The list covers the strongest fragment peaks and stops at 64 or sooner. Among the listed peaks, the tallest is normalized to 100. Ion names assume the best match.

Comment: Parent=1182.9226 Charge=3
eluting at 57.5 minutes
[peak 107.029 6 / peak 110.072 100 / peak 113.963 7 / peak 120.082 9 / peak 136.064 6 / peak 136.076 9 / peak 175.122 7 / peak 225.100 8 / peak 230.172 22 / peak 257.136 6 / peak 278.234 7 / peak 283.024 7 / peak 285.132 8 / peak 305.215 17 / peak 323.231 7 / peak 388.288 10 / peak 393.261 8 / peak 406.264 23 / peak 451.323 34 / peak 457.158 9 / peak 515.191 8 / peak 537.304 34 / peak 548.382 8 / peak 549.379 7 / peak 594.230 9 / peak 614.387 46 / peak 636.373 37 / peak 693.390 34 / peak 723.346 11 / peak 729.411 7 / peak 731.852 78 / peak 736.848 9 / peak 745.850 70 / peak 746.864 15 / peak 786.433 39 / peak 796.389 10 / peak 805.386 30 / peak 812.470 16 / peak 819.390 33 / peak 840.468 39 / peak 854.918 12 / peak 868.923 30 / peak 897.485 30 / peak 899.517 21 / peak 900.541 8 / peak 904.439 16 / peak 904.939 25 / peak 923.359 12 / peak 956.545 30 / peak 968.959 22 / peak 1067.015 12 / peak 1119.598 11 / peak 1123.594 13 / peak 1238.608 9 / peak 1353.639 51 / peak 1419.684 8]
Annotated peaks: y1 +K[+304.2071] 451.323, y2 +Y 614.387, y3 +D 729.411, y4 +G 786.433, y5 +I 899.517, y6 +G 956.545, y7 +Y 1119.598, b1 +[+304.2071]-T 406.264, b2 +M 537.304, b3 +V 636.373, b4 +G 693.390, b5 +F 840.468, b6 +G 897.485, b8 +PE 1123.594, b9 +D 1238.608, b10 +D 1353.639, b11(2+) +H 745.850, b12(2+) +F 819.390, b13(2+) +V 868.923, b14(2+) +A 904.439, b15(2+) +E 968.959, b11-18(2+) 736.848, b17-18(2+) 1067.015, a5 812.470, internal PEDD 457.158, internal DDHF 515.191, Imm-H 110.072, Imm-F 120.082, Imm-Y 136.076, cleaved tag 305.215, b14(2+) 13C 904.939
Interpretation: [+304.2071]-TMVGFGPEDDHFVAELTYNYGIGDYK[+304.2071], very high
Formula: C150[13C]14H238N32[15N]4O49S; Calculated monoisotopic mass: 3545.7310 Da; Precursor mass error: +4.2 ppm; Share of listed intensity explained: 73%; Bonds covered: 21 of 25; Protein's organism: Mus musculus; Neutral mass: 3545.746 Da; Residues whose order the peaks leave open: P7-E8, L16-N19

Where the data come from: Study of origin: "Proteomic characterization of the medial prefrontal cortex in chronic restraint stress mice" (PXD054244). Sample species: Mus musculus. Sample details: material: medial prefrontal cortex. Proteins were subjected to digestion with trypsin. Spectrometer: Orbitrap Fusion Lumos.